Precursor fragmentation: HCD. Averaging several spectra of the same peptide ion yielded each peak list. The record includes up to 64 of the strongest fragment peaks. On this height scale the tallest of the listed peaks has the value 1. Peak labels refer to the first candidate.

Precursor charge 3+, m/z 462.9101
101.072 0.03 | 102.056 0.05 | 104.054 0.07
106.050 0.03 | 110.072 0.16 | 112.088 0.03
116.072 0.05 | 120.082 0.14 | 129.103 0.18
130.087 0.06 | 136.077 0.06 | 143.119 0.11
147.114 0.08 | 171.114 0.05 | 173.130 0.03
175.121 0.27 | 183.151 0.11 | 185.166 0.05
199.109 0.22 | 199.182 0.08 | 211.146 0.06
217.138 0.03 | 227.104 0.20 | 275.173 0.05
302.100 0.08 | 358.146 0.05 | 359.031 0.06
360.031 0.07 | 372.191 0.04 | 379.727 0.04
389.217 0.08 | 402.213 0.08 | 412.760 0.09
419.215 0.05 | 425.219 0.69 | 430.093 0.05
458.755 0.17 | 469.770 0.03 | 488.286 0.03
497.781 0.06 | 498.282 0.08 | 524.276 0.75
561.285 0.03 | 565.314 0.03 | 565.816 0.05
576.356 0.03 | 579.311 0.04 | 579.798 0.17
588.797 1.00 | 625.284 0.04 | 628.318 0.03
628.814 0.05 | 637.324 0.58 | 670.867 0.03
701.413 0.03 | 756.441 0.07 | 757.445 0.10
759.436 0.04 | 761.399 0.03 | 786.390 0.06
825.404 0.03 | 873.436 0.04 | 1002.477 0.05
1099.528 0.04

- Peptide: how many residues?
  A total of 12 residues.

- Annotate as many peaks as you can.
  175.121: y1 +R
402.213: y7 2+
458.755: y8 2+ +I
524.276: y9 2+ +M
588.797: y10 2+ +E
637.324: y11 2+ +P
425.219: y11 3+
211.146: b2 +LP
786.390: y7-NH3
579.798: y10-H2O 2+
628.318: y11-H2O 2+
628.814: y11-NH3 2+
183.151: a2
199.109: internal PE-CO
227.104: internal PE
358.146: internal PEM
102.056: imm E
104.054: imm M
112.088: imm R-NH3

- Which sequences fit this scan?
  1. LPEMINSVRGDR (confidence 0.99)